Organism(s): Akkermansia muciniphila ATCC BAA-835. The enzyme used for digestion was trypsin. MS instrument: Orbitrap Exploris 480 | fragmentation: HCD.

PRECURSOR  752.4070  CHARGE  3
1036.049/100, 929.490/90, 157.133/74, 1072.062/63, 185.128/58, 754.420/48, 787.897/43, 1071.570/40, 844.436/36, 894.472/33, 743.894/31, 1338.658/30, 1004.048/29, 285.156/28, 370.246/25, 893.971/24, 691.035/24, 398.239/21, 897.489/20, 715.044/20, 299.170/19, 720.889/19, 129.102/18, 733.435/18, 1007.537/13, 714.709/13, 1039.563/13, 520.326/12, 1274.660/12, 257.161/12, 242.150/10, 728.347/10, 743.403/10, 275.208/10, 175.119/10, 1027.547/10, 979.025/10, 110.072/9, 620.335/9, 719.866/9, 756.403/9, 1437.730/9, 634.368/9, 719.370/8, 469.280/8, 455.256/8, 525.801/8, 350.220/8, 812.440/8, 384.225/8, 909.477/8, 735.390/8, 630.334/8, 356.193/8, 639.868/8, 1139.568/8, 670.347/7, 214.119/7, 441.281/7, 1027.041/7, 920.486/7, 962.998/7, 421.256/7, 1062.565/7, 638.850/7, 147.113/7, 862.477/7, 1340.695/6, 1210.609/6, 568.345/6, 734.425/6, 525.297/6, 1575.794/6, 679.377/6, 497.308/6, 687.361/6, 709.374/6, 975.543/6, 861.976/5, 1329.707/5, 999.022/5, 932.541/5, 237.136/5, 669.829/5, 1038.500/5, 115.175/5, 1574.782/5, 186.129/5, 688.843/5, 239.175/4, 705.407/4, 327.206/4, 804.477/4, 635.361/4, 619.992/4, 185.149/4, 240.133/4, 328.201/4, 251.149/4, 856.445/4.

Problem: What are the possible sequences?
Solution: LAGGVAVIHVGAATETEM(ox)KEKK
Confidence in the match: high, 99%

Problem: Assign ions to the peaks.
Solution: H immonium = 110.072 | y1-H2O = 129.102 | y1 = 147.113 | a2 = 157.133 | b2 = 185.128 | int. GGV = 214.119 | int. HV = 237.136 | b3 = 242.150 | int. IH = 251.149 | y2 = 275.208 | int. AGGV = 285.156 | b4 = 299.170 | int. GVAV = 327.206 | int. VIH = 350.220 | a5 = 370.246 | b5 = 398.239 | int. AVIH = 421.256 | a6 = 441.281 | b6 = 469.280 | b7 = 568.345 | y12++ = 669.829 | y5 = 679.377 | y20+++ = 691.035 | y21+++ = 714.709 | y21+++ isotope = 715.044 | y13++ = 719.370 | y13++ isotope = 719.866 | y14++ = 787.897 | y15-CH4SO++ = 812.440 | y15++ = 844.436 | y16-CH4SO++ = 861.976 | y16-CH4SO++ isotope = 862.477 | y16++ = 893.971 | y16++ isotope = 894.472 | y17-CH4SO++ = 897.489 | y7 = 909.477 | y17-H2O++ = 920.486 | y17++ = 929.490 | y19-CH4SO++ = 975.543 | y18++ = 979.025 | y19-NH3++ = 999.022 | y20-CH4SO++ = 1004.048 | y19++ = 1007.537 | y20-H2O++ = 1027.041 | y20-NH3++ = 1027.547 | y20++ = 1036.049 | y8 = 1038.500 | y21-CH4SO++ = 1039.563 | y21-H2O++ = 1062.565 | y21++ = 1071.570 | y9 = 1139.568 | y10 = 1210.609 | y12-CH4SO = 1274.660 | y12 = 1338.658 | y13 = 1437.730 | y14 = 1574.782 | y14 isotope = 1575.794